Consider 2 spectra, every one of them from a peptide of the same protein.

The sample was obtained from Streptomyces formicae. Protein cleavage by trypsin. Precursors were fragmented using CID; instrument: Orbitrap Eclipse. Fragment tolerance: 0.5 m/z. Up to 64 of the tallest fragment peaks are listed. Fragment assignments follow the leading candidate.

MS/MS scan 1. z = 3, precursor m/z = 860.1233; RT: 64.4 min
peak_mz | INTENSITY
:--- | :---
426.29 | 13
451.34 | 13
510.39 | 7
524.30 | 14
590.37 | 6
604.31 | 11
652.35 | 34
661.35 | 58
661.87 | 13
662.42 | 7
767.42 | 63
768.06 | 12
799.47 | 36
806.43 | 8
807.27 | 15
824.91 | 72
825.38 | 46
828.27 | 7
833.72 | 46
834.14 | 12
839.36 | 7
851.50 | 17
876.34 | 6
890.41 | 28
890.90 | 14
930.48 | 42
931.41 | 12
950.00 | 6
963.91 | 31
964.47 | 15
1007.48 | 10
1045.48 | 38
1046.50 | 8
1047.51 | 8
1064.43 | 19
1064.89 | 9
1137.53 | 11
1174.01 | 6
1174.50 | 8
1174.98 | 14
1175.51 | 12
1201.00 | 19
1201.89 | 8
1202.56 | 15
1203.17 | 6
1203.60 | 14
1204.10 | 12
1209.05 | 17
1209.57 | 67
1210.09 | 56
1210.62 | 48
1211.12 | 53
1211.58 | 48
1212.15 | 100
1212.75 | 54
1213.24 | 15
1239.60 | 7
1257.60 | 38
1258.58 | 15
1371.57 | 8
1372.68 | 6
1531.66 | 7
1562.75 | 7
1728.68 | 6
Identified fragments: {"y1 +K[TMTpro]": 451.34, "y3 +SN": 652.35, "y4 +F": 799.47, "y5 +M": 930.48, "y6 +D": 1045.48, "y8 +PD": 1257.60, "y9 +N": 1371.57, "y10 +C[Carbamidomethyl]": 1531.66, "b3 +[TMTpro]-GGK[TMTpro]": 851.50, "b3^2+": 426.29, "b5 +PV": 1047.51, "b5^2+": 524.30, "b6^2+ +C[Carbamidomethyl]": 604.31, "b7^2+ +N": 661.35, "b9^2+ +PD": 767.42, "b10^2+ +D": 824.91, "b11^2+ +M": 890.41, "b12^2+ +F": 963.91, "b13^2+ +S": 1007.48, "b14^2+ +N": 1064.43, "y8-H2O": 1239.60, "y5 isotope": 931.41, "y6 isotope": 1046.50, "y8 isotope": 1258.58, "y9 isotope": 1372.68}
Matches:
  [TMTpro]-GGK[TMTpro]PVC[Carbamidomethyl]NPDDMFSNK[TMTpro] (prob. 99%)

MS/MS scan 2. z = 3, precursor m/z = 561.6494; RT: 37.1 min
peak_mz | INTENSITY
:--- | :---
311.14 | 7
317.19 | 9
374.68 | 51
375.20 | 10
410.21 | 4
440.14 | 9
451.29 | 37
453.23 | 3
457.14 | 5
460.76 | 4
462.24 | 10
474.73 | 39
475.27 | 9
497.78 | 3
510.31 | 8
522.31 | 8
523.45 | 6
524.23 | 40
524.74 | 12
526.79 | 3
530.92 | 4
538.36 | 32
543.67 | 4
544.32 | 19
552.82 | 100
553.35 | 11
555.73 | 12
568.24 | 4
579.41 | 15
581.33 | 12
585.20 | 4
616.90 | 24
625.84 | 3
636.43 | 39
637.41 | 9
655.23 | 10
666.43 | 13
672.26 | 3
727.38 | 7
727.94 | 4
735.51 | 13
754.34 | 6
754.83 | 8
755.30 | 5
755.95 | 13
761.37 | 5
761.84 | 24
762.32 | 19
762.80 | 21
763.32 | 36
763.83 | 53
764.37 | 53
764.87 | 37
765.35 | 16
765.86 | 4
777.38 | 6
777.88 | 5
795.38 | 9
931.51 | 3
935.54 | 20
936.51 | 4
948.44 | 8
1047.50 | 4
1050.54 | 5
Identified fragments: {"y1 +K[TMTpro]": 451.29, "y2 +A": 522.31, "y3 +G": 579.41, "y4 +G": 636.43, "y5 +V": 735.51, "y7 +AE": 935.54, "y8 +D": 1050.54, "b3^2+ +[TMTpro]-RGD": 317.19, "b4^2+ +D": 374.68, "b5^2+ +A": 410.21, "b6 +E": 948.44, "b6^2+": 474.73, "b7 +V": 1047.50, "b7^2+": 524.23, "b8^2+ +G": 552.82, "b9^2+ +G": 581.33, "b10^2+ +A": 616.90, "b6-NH3": 931.51, "prec-H2O^3+": 555.73, "y4 isotope": 637.41, "y7 isotope": 936.51}
Matches:
  [TMTpro]-RGDDAEVGGAK[TMTpro] (prob. 99%)

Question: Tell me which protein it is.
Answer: Putative lipoprotein (KY5_5303, A0A291QF37).

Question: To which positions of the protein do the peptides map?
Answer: GGKPVCNPDDMFSNK (135-149), RGDDAEVGGAK (156-166).

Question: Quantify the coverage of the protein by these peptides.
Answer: Coverage: 26 of 234 residues, 11%.